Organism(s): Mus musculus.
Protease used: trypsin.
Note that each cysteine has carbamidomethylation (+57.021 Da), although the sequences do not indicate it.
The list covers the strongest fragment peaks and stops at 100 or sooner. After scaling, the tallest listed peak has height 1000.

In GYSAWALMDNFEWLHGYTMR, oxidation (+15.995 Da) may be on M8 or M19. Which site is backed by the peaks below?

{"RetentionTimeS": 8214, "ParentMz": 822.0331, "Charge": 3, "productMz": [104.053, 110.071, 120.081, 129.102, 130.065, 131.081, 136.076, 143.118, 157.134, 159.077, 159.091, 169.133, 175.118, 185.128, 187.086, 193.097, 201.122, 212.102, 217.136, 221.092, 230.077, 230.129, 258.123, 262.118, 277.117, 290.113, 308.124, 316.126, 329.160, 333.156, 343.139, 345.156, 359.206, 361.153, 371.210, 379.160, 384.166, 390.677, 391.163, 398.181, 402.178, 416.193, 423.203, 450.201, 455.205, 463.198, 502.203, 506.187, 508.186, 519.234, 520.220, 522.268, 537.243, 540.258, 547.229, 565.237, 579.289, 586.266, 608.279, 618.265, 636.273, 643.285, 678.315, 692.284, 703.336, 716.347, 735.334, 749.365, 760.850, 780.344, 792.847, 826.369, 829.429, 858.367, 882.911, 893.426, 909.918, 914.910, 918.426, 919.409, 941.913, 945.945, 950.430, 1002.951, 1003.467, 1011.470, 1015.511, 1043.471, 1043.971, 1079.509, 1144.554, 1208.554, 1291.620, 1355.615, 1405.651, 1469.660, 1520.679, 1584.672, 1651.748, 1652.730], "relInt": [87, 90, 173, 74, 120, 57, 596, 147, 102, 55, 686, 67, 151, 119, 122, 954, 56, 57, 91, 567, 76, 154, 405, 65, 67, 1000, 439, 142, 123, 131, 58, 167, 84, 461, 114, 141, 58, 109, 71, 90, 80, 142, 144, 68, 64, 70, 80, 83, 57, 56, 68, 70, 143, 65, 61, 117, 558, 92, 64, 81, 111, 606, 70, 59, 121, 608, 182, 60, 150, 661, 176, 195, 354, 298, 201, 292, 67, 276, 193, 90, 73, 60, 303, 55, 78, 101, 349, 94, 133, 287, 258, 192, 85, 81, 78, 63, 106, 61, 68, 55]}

Site = M19; peptide = GYSAWALMDNFEWLHGYTM[Oxidation]R. The assignment to M19 agrees with y5 at 643.285, y6 at 780.344 and y7 at 893.426, while the assignment to M8 does not.

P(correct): 0.99
Fragment matches: 104.053 = imm M; 110.071 = imm H; 120.081 = imm F; 131.081 = int SA-CO; 136.076 = imm Y; 157.134 = int AL-CO; 159.077 = int SA; 159.091 = imm W; 175.118 = y1; 185.128 = int AL; 193.097 = a2; 212.102 = y3^2; 221.092 = b2; 230.077 = int DN; 230.129 = int AW-CO; 258.123 = int AW; 262.118 = int NF; 277.117 = int FE; 290.113 = b3-H2O; 308.124 = b3; 329.160 = int AWA; 345.156 = int SAW; 359.206 = y3-CH4SO; 361.153 = b4-H2O; 371.210 = int WAL; 379.160 = b4; 390.677 = y6^2; 391.163 = int NFE; 416.193 = int SAWA; 423.203 = y3; 463.198 = int FEW; 506.187 = int DNFE; 508.186 = int MDNF; 522.268 = y4-CH4SO; 537.243 = a5; 540.258 = y8^2; 547.229 = b5-H2O; 565.237 = b5; 579.289 = y5-CH4SO; 586.266 = y4; 608.279 = a6; 618.265 = b6-H2O; 636.273 = b6; 643.285 = y5; 678.315 = y10^2; 703.336 = y11-CH4SO^2; 716.347 = y6-CH4SO; 735.334 = y11^2; 749.365 = b7; 760.850 = y12-CH4SO^2; 780.344 = y6; 792.847 = y12^2; 826.369 = y13-CH4SO^2; 829.429 = y7-CH4SO; 858.367 = y13^2; 882.911 = y14-CH4SO^2; 893.426 = y7; 914.910 = y14^2; 918.426 = y15-CH4SO^2; 941.913 = y15-NH3^2; 950.430 = y15^2; 1011.470 = y16-CH4SO^2; 1015.511 = y8-CH4SO; 1043.471 = y16^2; 1043.971 = y16^2 M+1; 1079.509 = y8; 1144.554 = y9-CH4SO; 1208.554 = y9; 1291.620 = y10-CH4SO; 1355.615 = y10; 1469.660 = y11